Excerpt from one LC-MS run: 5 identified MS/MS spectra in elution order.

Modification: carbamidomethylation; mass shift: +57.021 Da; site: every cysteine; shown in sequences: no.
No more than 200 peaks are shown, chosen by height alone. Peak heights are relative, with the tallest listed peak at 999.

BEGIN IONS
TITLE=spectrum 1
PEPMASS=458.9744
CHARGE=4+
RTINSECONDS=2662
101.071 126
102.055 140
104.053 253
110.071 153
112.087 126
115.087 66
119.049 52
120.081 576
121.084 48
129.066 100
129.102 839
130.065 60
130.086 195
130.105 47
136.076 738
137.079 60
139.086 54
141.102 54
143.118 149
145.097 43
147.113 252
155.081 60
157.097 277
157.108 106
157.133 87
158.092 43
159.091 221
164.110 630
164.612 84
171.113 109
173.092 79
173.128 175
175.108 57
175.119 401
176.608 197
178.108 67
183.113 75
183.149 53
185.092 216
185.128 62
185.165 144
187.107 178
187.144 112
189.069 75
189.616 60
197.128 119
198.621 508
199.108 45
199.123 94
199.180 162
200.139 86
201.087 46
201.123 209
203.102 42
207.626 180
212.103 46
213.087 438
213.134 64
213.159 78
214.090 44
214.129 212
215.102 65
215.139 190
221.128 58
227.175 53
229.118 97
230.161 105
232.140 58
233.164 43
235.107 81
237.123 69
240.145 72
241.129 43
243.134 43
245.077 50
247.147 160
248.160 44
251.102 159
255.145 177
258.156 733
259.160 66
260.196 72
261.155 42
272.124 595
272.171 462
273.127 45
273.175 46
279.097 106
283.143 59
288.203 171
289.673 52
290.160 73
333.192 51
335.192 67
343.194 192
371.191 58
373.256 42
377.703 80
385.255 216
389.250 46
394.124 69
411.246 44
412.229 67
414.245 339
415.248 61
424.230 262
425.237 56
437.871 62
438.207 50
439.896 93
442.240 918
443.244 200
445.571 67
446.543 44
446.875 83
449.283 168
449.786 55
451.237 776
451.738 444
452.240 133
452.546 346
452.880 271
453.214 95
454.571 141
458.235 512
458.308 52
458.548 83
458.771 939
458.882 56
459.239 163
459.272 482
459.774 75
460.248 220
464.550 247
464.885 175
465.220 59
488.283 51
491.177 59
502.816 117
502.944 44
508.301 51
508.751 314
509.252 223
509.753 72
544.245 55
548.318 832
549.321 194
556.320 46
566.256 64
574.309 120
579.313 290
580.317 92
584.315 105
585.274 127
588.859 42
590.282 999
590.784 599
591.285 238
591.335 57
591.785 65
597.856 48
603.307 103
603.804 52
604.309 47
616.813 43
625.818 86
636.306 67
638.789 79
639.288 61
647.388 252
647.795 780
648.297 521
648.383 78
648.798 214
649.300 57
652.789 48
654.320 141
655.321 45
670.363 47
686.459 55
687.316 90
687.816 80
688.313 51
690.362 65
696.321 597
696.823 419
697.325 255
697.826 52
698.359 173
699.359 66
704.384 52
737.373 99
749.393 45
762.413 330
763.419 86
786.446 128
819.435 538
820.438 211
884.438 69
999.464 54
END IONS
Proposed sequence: RTPSPDYDFYYRPR
Conf.: very high, 99%
Competing matches: n/a
Modified residues: none | Calculated monoisotopic mass: 1831.8642 Da | Cleavages seen: 11 of 13 | Protein: Titin (TTN, Q8WZ42) | Location: 32997-33010 | Protein's organism: Homo sapiens
Ion assignments:
175.119 y(1)+
272.171 y(2)+
591.335 y(4)+
377.703 y(5)++
451.237 y(6)++
508.751 y(7)++
590.282 y(8)++
647.795 y(9)++
696.321 y(10)++
464.550 y(10)+++
258.156 b(2)+
178.108 b(3)++
442.240 b(4)+
654.320 b(6)+
157.108 y(1)-H2O+
158.092 y(1)-NH3+
255.145 y(2)-NH3+
411.246 y(3)-NH3+
574.309 y(4)-NH3+
737.373 y(5)-NH3+
884.438 y(6)-NH3+
999.464 y(7)-NH3+
638.789 y(9)-H2O++
687.316 y(10)-H2O++
240.145 b(2)-H2O+
241.129 b(2)-NH3+
424.230 b(4)-H2O+
636.306 b(6)-H2O+
230.161 a(2)+
414.245 a(4)+
394.124 internal DYD
491.177 internal PDYD
112.087 R-NH3 immonium
120.081 F immonium
136.076 Y immonium
121.084 F immonium isotope
137.079 Y immonium isotope
259.160 b(2)+ isotope
273.175 y(2)+ isotope
415.248 a(4)+ isotope
425.237 b(4)-H2O+ isotope
443.244 b(4)+ isotope
451.738 y(6)++ isotope
452.240 y(6)++ 2nd isotope
464.885 y(10)+++ isotope
465.220 y(10)+++ 2nd isotope
509.252 y(7)++ isotope
509.753 y(7)++ 2nd isotope
590.784 y(8)++ isotope
591.285 y(8)++ 2nd isotope
591.785 y(8)++ 3rd isotope
639.288 y(9)-H2O++ isotope
648.297 y(9)++ isotope
648.798 y(9)++ 2nd isotope
649.300 y(9)++ 3rd isotope
655.321 b(6)+ isotope
687.816 y(10)-H2O++ isotope
688.313 y(10)-H2O++ 2nd isotope
696.823 y(10)++ isotope
697.325 y(10)++ 2nd isotope
697.826 y(10)++ 3rd isotope

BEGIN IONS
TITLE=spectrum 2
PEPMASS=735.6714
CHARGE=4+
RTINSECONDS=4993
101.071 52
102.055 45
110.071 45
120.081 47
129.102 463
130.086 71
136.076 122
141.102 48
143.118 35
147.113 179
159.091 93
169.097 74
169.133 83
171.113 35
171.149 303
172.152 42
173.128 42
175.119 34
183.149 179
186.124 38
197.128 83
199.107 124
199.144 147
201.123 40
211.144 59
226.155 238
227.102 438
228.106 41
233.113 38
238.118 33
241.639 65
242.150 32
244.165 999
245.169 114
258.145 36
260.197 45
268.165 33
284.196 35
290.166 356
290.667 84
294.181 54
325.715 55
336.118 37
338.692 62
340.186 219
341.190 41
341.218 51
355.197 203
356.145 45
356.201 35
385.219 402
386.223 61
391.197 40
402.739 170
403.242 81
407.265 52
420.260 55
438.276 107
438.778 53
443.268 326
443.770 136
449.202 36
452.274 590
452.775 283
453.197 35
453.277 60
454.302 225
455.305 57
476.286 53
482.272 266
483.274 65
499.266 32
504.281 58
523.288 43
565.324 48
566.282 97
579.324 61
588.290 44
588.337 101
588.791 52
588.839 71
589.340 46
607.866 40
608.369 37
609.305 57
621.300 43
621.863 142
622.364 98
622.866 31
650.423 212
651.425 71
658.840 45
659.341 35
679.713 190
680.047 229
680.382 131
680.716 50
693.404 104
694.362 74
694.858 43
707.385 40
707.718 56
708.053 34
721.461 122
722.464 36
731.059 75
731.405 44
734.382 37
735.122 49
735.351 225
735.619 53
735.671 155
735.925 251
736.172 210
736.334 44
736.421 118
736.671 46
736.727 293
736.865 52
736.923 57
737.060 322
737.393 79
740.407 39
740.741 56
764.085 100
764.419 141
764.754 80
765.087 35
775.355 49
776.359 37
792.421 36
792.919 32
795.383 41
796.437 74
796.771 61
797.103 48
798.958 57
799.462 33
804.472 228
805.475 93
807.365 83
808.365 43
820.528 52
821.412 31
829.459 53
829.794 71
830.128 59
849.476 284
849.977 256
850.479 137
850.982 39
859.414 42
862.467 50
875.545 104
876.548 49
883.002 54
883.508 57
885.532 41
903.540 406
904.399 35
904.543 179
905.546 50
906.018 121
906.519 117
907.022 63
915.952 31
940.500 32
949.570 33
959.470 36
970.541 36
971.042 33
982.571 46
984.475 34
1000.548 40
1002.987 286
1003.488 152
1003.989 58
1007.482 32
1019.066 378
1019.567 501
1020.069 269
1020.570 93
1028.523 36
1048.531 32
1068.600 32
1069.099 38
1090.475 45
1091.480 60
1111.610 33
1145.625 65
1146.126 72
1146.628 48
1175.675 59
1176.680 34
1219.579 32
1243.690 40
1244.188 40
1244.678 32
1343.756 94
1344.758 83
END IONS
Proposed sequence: RVEPPPKVPELPEKPAPEEVAPVPIPK
Conf.: very high, 99%
Competing matches: n/a
Modified residues: none | Calculated monoisotopic mass: 2938.6532 Da | Cleavages seen: 19 of 26 | Protein: Titin (TTN, Q8WZ42) | Location: 10208-10234 | Protein's organism: Homo sapiens
Ion assignments:
147.113 y(1)+
244.165 y(2)+
454.302 y(4)+
650.423 y(6)+
325.715 y(6)++
721.461 y(7)+
820.528 y(8)+
949.570 y(9)+
1175.675 y(11)+
588.337 y(11)++
1343.756 y(13)+
849.476 y(16)++
906.018 y(17)++
970.541 y(18)++
1019.066 y(19)++
679.713 y(19)+++
1068.600 y(20)++
385.219 b(3)+
482.272 b(4)+
241.639 b(4)++
579.324 b(5)+
290.166 b(5)++
338.692 b(6)++
804.472 b(7)+
402.739 b(7)++
903.540 b(8)+
452.274 b(8)++
565.324 b(10)++
621.863 b(11)++
798.958 b(14)++
883.002 b(16)++
707.385 b(19)+++
740.407 b(20)+++
1145.625 b(21)++
764.085 b(21)+++
796.437 b(22)+++
1243.690 b(23)++
829.459 b(23)+++
129.102 y(1)-H2O+
130.086 y(1)-NH3+
226.155 y(2)-H2O+
120.081 b(2)-NH3++
885.532 b(8)-H2O+
443.268 b(8)-H2O++
875.545 a(8)+
735.671 prec++++
141.102 internal PA-CO
143.118 internal VA-CO
169.097 internal PA
169.133 internal VP-CO
171.113 internal VA
183.149 internal LP-CO
197.128 internal VP
199.107 internal EP-CO
211.144 internal LP
227.102 internal EP
258.145 internal EK
268.165 internal VAP
294.181 internal PVP
340.186 internal PEL
355.197 internal PEK
356.145 internal PEE
407.265 internal PVPI
420.260 internal PPPK
523.288 internal PEKPA
566.282 internal PELPE
102.055 E immonium
228.106 internal EP isotope
245.169 y(2)+ isotope
290.667 b(5)++ isotope
341.190 internal PEL isotope
356.201 internal PEK isotope
386.223 b(3)+ isotope
403.242 b(7)++ isotope
443.770 b(8)-H2O++ isotope
452.775 b(8)++ isotope
453.277 b(8)++ 2nd isotope
455.305 y(4)+ isotope
483.274 b(4)+ isotope
588.839 y(11)++ isotope
589.340 y(11)++ 2nd isotope
622.364 b(11)++ isotope
622.866 b(11)++ 2nd isotope
651.425 y(6)+ isotope
680.047 y(19)+++ isotope
680.382 y(19)+++ 2nd isotope
680.716 y(19)+++ 3rd isotope
707.718 b(19)+++ isotope
708.053 b(19)+++ 2nd isotope
722.464 y(7)+ isotope
735.925 prec++++ isotope
736.172 prec++++ 2nd isotope
736.421 prec++++ 3rd isotope
740.741 b(20)+++ isotope
764.419 b(21)+++ isotope
764.754 b(21)+++ 2nd isotope
765.087 b(21)+++ 3rd isotope
796.771 b(22)+++ isotope
797.103 b(22)+++ 2nd isotope
799.462 b(14)++ isotope
805.475 b(7)+ isotope
829.794 b(23)+++ isotope
830.128 b(23)+++ 2nd isotope
849.977 y(16)++ isotope
850.479 y(16)++ 2nd isotope
850.982 y(16)++ 3rd isotope
876.548 a(8)+ isotope
883.508 b(16)++ isotope
904.543 b(8)+ isotope
905.546 b(8)+ 2nd isotope
906.519 y(17)++ isotope
907.022 y(17)++ 2nd isotope
971.042 y(18)++ isotope
1019.567 y(19)++ isotope
1020.069 y(19)++ 2nd isotope
1020.570 y(19)++ 3rd isotope
1069.099 y(20)++ isotope
1146.126 b(21)++ isotope
1146.628 b(21)++ 2nd isotope
1176.680 y(11)+ isotope
1244.188 b(23)++ isotope
1344.758 y(13)+ isotope

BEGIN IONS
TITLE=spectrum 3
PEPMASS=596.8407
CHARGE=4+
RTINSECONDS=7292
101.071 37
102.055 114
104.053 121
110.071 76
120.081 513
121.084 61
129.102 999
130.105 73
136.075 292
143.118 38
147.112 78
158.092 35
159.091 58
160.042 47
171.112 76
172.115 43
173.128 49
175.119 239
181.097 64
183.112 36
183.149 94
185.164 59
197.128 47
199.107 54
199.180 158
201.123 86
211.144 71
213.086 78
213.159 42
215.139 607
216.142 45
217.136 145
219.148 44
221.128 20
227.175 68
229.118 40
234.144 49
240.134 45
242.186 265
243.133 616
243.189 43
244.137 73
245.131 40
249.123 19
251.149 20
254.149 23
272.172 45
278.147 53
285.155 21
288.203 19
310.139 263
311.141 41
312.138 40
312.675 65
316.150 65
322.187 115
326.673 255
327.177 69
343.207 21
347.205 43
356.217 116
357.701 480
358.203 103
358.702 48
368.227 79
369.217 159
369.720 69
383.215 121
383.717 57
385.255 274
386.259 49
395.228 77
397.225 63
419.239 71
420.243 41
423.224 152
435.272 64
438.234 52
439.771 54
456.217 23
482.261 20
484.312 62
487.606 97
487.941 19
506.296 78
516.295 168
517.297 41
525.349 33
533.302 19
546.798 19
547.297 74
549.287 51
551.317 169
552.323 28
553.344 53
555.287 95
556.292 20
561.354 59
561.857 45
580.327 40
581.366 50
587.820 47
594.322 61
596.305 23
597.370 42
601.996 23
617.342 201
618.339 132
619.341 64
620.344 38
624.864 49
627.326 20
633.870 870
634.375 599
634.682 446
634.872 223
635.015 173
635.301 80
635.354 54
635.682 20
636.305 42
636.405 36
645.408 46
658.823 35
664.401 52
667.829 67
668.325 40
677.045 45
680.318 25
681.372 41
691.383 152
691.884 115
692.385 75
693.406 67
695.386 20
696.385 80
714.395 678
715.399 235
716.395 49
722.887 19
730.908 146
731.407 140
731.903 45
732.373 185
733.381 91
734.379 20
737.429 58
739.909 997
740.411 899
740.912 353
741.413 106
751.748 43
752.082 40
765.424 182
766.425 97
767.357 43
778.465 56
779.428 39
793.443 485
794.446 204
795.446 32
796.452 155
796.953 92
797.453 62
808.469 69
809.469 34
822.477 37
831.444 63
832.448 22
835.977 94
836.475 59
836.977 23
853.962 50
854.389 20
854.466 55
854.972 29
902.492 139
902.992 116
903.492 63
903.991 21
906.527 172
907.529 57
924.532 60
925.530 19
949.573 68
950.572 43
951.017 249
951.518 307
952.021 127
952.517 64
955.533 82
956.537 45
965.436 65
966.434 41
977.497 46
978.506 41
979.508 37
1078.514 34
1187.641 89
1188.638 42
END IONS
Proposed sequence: LELKPPDIPDSRVPIPTMPIR
Conf.: very high, 99%
Competing matches: n/a
Modified residues: none | Calculated monoisotopic mass: 2383.3297 Da | Cleavages seen: 18 of 20 | Protein: Titin (TTN, Q8WZ42) | Location: 9857-9877 | Protein's organism: Homo sapiens
Ion assignments:
175.119 y(1)+
288.203 y(2)+
385.255 y(3)+
516.295 y(4)+
617.342 y(5)+
714.395 y(6)+
357.701 y(6)++
924.532 y(8)+
633.870 y(11)++
691.383 y(12)++
739.909 y(13)++
796.452 y(14)++
853.962 y(15)++
902.492 y(16)++
601.996 y(16)+++
951.017 y(17)++
677.045 y(18)+++
243.133 b(2)+
356.217 b(3)+
484.312 b(4)+
581.366 b(5)+
793.443 b(7)+
397.225 b(7)++
906.527 b(8)+
681.372 b(12)++
730.908 b(13)++
487.606 b(13)+++
779.428 b(14)++
835.977 b(15)++
158.092 y(1)-NH3+
368.227 y(3)-NH3+
696.385 y(6)-H2O+
624.864 y(11)-H2O++
234.144 b(4)-NH3++
594.322 b(11)-H2O++
215.139 a(2)+
795.446 prec+++
171.112 internal PT-CO
181.097 internal PT-H2O
183.149 internal IP-CO
197.128 internal VP
199.107 internal PT
201.123 internal DI-CO
211.144 internal IP
213.086 internal PD
229.118 internal DI
242.186 internal LK
310.139 internal PPD
343.207 internal SRV
423.224 internal PPDI
438.234 internal KPPD
456.217 internal PDSR
555.287 internal PDSRV
635.301 internal PPDIPD
102.055 E immonium
104.053 M immonium
216.142 a(2)+ isotope
243.189 internal LK isotope
244.137 b(2)+ isotope
311.141 internal PPD isotope
358.203 y(6)++ isotope
358.702 y(6)++ 2nd isotope
386.259 y(3)+ isotope
487.941 b(13)+++ isotope
517.297 y(4)+ isotope
556.292 internal PDSRV isotope
634.375 y(11)++ isotope
634.872 y(11)++ 2nd isotope
636.305 internal PPDIPD isotope
691.884 y(12)++ isotope
692.385 y(12)++ 2nd isotope
715.399 y(6)+ isotope
731.407 b(13)++ isotope
731.903 b(13)++ 2nd isotope
740.411 y(13)++ isotope
740.912 y(13)++ 2nd isotope
741.413 y(13)++ 3rd isotope
794.446 b(7)+ isotope
796.953 y(14)++ isotope
797.453 y(14)++ 2nd isotope
836.475 b(15)++ isotope
836.977 b(15)++ 2nd isotope
854.466 y(15)++ isotope
854.972 y(15)++ 2nd isotope
902.992 y(16)++ isotope
903.492 y(16)++ 2nd isotope
903.991 y(16)++ 3rd isotope
907.529 b(8)+ isotope
925.530 y(8)+ isotope
951.518 y(17)++ isotope
952.021 y(17)++ 2nd isotope
952.517 y(17)++ 3rd isotope

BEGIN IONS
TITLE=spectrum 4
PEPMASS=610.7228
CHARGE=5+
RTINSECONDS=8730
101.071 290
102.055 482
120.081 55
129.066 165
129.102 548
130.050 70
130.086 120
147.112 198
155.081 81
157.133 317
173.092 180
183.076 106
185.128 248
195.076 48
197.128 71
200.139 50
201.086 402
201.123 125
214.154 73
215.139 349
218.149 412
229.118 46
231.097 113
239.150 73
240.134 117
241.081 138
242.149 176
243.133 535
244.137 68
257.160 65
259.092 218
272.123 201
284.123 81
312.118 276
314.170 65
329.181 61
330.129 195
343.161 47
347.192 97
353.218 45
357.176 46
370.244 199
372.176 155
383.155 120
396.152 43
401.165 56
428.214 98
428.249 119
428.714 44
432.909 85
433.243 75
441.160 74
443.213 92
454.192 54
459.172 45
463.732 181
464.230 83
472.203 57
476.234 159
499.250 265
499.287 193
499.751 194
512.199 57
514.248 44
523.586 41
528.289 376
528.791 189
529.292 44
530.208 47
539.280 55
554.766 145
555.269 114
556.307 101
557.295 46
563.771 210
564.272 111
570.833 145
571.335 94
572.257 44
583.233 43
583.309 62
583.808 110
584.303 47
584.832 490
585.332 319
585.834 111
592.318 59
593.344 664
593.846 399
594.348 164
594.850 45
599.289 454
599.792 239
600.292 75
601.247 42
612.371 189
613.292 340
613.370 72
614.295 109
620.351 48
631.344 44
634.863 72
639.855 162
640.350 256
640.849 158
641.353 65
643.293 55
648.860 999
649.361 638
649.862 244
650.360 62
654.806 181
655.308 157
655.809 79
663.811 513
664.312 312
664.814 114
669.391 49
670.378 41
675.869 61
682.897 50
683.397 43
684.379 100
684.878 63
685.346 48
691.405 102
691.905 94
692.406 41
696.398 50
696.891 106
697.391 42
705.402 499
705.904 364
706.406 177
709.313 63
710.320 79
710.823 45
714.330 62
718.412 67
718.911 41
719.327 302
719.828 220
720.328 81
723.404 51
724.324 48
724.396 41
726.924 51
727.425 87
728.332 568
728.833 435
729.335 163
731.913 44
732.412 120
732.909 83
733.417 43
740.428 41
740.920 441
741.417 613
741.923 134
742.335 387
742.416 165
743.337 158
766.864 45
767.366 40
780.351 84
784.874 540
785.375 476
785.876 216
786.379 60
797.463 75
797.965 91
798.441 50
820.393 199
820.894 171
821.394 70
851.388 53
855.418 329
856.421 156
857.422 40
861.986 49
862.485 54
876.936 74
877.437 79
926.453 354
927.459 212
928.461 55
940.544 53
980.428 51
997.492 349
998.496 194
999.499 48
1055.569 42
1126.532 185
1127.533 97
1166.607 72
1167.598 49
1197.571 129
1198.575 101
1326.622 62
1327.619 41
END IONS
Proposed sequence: KQIELEKADIQLALEEAEAALEHEEAK selected as M+1
Conf.: high, 90%
Competing matches: n/a
Modified residues: none | Calculated monoisotopic mass: 3047.5663 Da | Cleavages seen: 24 of 26 | Protein: Myosin-3 (MYH3, P11055) | Location: 1532-1558 | Protein's organism: Homo sapiens
Ion assignments:
147.112 y(1)+
218.149 y(2)+
347.192 y(3)+
476.234 y(4)+
613.292 y(5)+
742.335 y(6)+
855.418 y(7)+
428.214 y(7)++
926.453 y(8)+
463.732 y(8)++
997.492 y(9)+
499.250 y(9)++
1126.532 y(10)+
563.771 y(10)++
1197.571 y(11)+
599.289 y(11)++
1326.622 y(12)+
663.811 y(12)++
728.332 y(13)++
784.874 y(14)++
523.586 y(14)+++
820.393 y(15)++
876.936 y(16)++
257.160 b(2)+
370.244 b(3)+
499.287 b(4)+
612.371 b(5)+
741.417 b(6)+
940.544 b(8)+
1055.569 b(9)+
528.289 b(9)++
584.832 b(10)++
648.860 b(11)++
432.909 b(11)+++
705.402 b(12)++
740.920 b(13)++
797.463 b(14)++
861.986 b(15)++
129.102 y(1)-H2O+
130.086 y(1)-NH3+
200.139 y(2)-H2O+
201.123 y(2)-NH3+
329.181 y(3)-H2O+
724.324 y(6)-H2O+
554.766 y(10)-H2O++
654.806 y(12)-H2O++
719.327 y(13)-H2O++
239.150 b(2)-H2O+
240.134 b(2)-NH3+
120.081 b(2)-H2O++
353.218 b(3)-NH3+
723.404 b(6)-H2O+
639.855 b(11)-H2O++
640.350 b(11)-NH3++
696.398 b(12)-H2O++
696.891 b(12)-NH3++
731.913 b(13)-H2O++
732.412 b(13)-NH3++
157.133 internal LA-CO
173.092 internal EA-CO
183.076 internal EA-H2O
185.128 internal LA
201.086 internal EA
214.154 internal QI-CO
215.139 internal IE-CO
229.118 internal DI
231.097 internal EE-CO
241.081 internal EE-H2O
242.149 internal QI
243.133 internal IE
259.092 internal EE
272.123 internal AEA
312.118 internal EEA-H2O
314.170 internal ALE
330.129 internal EEA
343.161 internal AEAA
357.176 internal DIQ
372.176 internal ELE
396.152 internal EHE
401.165 internal EAEA
428.249 internal KADI
443.213 internal ALEE
459.172 internal EEAE
101.071 Q immonium
102.055 E immonium
244.137 internal IE isotope
428.714 y(7)++ isotope
433.243 b(11)+++ isotope
464.230 y(8)++ isotope
499.751 y(9)++ isotope
528.791 b(9)++ isotope
529.292 b(9)++ 2nd isotope
555.269 y(10)-H2O++ isotope
564.272 y(10)++ isotope
585.332 b(10)++ isotope
585.834 b(10)++ 2nd isotope
599.792 y(11)++ isotope
600.292 y(11)++ 2nd isotope
613.370 b(5)+ isotope
614.295 y(5)+ isotope
640.849 b(11)-NH3++ isotope
641.353 b(11)-NH3++ 2nd isotope
649.361 b(11)++ isotope
649.862 b(11)++ 2nd isotope
650.360 b(11)++ 3rd isotope
655.308 y(12)-H2O++ isotope
655.809 y(12)-H2O++ 2nd isotope
664.312 y(12)++ isotope
664.814 y(12)++ 2nd isotope
697.391 b(12)-NH3++ isotope
705.904 b(12)++ isotope
706.406 b(12)++ 2nd isotope
719.828 y(13)-H2O++ isotope
720.328 y(13)-H2O++ 2nd isotope
728.833 y(13)++ isotope
729.335 y(13)++ 2nd isotope
732.909 b(13)-NH3++ isotope
733.417 b(13)-NH3++ 2nd isotope
742.416 b(6)+ isotope
743.337 y(6)+ isotope
785.375 y(14)++ isotope
785.876 y(14)++ 2nd isotope
786.379 y(14)++ 3rd isotope
797.965 b(14)++ isotope
820.894 y(15)++ isotope
821.394 y(15)++ 2nd isotope
856.421 y(7)+ isotope
857.422 y(7)+ 2nd isotope
862.485 b(15)++ isotope
877.437 y(16)++ isotope
927.459 y(8)+ isotope
928.461 y(8)+ 2nd isotope
998.496 y(9)+ isotope
999.499 y(9)+ 2nd isotope
1127.533 y(10)+ isotope
1198.575 y(11)+ isotope
1327.619 y(12)+ isotope

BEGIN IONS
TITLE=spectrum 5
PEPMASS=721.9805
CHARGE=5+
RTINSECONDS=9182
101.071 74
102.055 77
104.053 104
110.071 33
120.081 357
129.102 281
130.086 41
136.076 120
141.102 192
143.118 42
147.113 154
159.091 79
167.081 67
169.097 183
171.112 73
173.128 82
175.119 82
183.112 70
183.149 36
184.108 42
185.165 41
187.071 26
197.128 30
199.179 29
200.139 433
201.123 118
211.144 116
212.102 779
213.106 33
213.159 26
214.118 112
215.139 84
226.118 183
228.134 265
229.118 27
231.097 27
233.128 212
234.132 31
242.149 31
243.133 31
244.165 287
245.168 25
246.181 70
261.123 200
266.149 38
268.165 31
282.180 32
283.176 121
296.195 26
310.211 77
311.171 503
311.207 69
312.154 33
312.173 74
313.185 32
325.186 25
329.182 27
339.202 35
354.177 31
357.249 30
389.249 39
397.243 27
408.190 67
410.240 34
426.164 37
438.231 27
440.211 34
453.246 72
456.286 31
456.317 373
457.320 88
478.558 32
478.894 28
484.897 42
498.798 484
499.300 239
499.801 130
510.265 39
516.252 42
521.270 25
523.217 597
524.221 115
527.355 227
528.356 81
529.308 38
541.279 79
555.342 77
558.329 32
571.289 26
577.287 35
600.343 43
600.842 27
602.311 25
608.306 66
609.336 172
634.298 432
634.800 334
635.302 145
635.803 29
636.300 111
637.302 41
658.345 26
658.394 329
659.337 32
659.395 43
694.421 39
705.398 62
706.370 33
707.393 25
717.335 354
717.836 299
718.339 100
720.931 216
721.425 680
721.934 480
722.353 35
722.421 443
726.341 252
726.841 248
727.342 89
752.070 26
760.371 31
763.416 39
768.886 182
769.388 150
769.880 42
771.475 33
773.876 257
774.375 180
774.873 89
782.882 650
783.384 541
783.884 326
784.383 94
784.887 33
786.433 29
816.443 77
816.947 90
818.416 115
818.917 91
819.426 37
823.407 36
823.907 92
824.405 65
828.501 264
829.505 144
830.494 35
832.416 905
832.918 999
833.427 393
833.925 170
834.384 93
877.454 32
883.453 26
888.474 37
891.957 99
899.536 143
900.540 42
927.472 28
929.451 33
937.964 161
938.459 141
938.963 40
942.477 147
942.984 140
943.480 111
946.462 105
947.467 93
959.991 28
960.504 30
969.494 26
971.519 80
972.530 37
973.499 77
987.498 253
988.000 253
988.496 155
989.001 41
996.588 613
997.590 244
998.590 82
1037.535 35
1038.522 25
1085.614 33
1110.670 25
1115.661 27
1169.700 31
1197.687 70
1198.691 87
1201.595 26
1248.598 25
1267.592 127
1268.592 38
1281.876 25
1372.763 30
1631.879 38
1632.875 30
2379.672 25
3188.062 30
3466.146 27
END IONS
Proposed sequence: RQGPPHINHDDPSLVPNVPYFDLPAGLMAPLVK selected as M+1
Conf.: high, 90%
Competing matches: n/a
Modified residues: none | Calculated monoisotopic mass: 3603.8660 Da | Cleavages seen: 18 of 32 | Protein: Calcium homeostasis endoplasmic reticulum protein (CHERP, Q8IWX8) | Location: 628-660 | Protein's organism: Homo sapiens
Ion assignments:
147.113 y(1)+
246.181 y(2)+
456.317 y(4)+
527.355 y(5)+
658.394 y(6)+
771.475 y(7)+
828.501 y(8)+
899.536 y(9)+
996.588 y(10)+
498.798 y(10)++
555.342 y(11)++
1631.879 y(15)+
816.443 y(15)++
971.519 y(18)++
786.433 b(7)+
1037.535 b(9)+
1267.592 b(11)+
634.298 b(11)++
726.341 b(13)++
782.882 b(14)++
832.416 b(15)++
937.964 b(17)++
987.498 b(18)++
1248.598 b(22)++
129.102 y(1)-H2O+
130.086 y(1)-NH3+
883.453 b(8)-NH3+
510.265 b(9)-H2O++
717.335 b(13)-H2O++
773.876 b(14)-H2O++
823.407 b(15)-H2O++
823.907 b(15)-NH3++
929.451 b(17)-NH3++
141.102 internal PA-CO
143.118 internal GL-CO
169.097 internal PA
171.112 internal GL
173.128 internal SL-CO
183.112 internal SL-H2O
183.149 internal LP-CO
184.108 internal PN-CO
185.165 internal LV-CO
197.128 internal VP
200.139 internal IN-CO
201.123 internal SL
211.144 internal LP
212.102 internal PN
213.159 internal LV
214.118 internal NV
226.118 internal PAG
228.134 internal IN
229.118 internal DL
233.128 internal PY-CO
242.149 internal AGL
261.123 internal PY
282.180 internal LPA
310.211 internal LVP
311.171 internal VPN
339.202 internal LPAG
397.243 internal PSLV
408.190 internal PYF
410.240 internal VPNV
426.164 internal YFD
523.217 internal PYFD
541.279 internal PAGLMA
571.289 internal PNVPY
636.300 internal PYFDL
101.071 Q immonium
104.053 M immonium
110.071 H immonium
120.081 F immonium
136.076 Y immonium
213.106 internal PN isotope
234.132 internal PY-CO isotope
312.173 internal VPN isotope
457.320 y(4)+ isotope
499.300 y(10)++ isotope
499.801 y(10)++ 2nd isotope
524.221 internal PYFD isotope
528.356 y(5)+ isotope
634.800 b(11)++ isotope
635.302 b(11)++ 2nd isotope
635.803 b(11)++ 3rd isotope
637.302 internal PYFDL isotope
659.395 y(6)+ isotope
717.836 b(13)-H2O++ isotope
718.339 b(13)-H2O++ 2nd isotope
726.841 b(13)++ isotope
727.342 b(13)++ 2nd isotope
774.375 b(14)-H2O++ isotope
774.873 b(14)-H2O++ 2nd isotope
783.384 b(14)++ isotope
783.884 b(14)++ 2nd isotope
784.383 b(14)++ 3rd isotope
816.947 y(15)++ isotope
824.405 b(15)-NH3++ isotope
829.505 y(8)+ isotope
832.918 b(15)++ isotope
900.540 y(9)+ isotope
938.459 b(17)++ isotope
938.963 b(17)++ 2nd isotope
988.000 b(18)++ isotope
988.496 b(18)++ 2nd isotope
989.001 b(18)++ 3rd isotope
997.590 y(10)+ isotope
998.590 y(10)+ 2nd isotope
1268.592 b(11)+ isotope
1632.875 y(15)+ isotope

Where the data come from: The specimen is from Homo sapiens. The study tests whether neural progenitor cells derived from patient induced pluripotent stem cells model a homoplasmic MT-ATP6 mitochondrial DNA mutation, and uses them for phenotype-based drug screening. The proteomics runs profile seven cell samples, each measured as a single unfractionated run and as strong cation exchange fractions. Protein cleavage by trypsin. Which fragmentation method? HCD.